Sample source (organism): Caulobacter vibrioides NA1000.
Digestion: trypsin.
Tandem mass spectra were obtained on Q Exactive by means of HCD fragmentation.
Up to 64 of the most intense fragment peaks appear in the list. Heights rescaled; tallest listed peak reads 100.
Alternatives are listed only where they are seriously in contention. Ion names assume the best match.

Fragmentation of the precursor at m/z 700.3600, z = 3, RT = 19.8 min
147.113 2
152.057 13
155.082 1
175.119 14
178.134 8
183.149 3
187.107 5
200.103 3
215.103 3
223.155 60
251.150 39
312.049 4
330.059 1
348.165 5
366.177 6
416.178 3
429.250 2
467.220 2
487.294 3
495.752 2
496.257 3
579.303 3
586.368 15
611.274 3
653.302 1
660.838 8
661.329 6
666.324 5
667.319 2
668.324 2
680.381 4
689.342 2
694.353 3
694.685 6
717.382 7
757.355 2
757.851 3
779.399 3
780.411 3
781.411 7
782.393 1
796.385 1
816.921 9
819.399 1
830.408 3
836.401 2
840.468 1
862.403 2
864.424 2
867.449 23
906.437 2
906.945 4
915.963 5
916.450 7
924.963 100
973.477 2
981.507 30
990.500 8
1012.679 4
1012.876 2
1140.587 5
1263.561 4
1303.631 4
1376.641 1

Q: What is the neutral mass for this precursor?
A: In daltons, 2098.058, from (m/z − 1.00728) × 3.

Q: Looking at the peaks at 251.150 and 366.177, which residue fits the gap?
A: Peak-to-peak difference 115.027; matches aspartate (D), residue mass 115.027.

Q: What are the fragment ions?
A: 175.119 -> y1 | 187.107 -> internal DV-CO | 200.103 -> internal AQ | 215.103 -> internal DV | 223.155 -> a2 | 251.150 -> b2 | 348.165 -> b3-H2O | 366.177 -> b3 | 416.178 -> internal DTAQ | 429.250 -> y8++ | 467.220 -> b4 | 487.294 -> y5 | 579.303 -> y11++ | 586.368 -> y6 | 660.838 -> y12++ | 666.324 -> b6 | 694.353 -> prec-H2O+++ | 694.685 -> prec-NH3+++ | 717.382 -> y13++ | 757.355 -> b13++ | 757.851 -> b13++ isotope | 779.399 -> b7 | 781.411 -> y14++ | 816.921 -> y15++ | 840.468 -> y8-NH3 | 862.403 -> b16-NH3++ | 867.449 -> y16++ | 906.437 -> b17++ | 915.963 -> y17-H2O++ | 916.450 -> y17-NH3++ | 924.963 -> y17++ | 981.507 -> y18++ | 1140.587 -> y11-NH3 | 1303.631 -> y12-NH3

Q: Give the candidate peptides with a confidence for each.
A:
- HIDTAQIYGNERDVGAAIR [0.99]

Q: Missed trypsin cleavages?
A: 1, namely after R12.

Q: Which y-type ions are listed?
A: y1, y5, y6, y8, y11, y12, y13, y14, y15, y16, y17 and y18.

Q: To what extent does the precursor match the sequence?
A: Theoretical m/z 700.3591; mass error +1.2 ppm.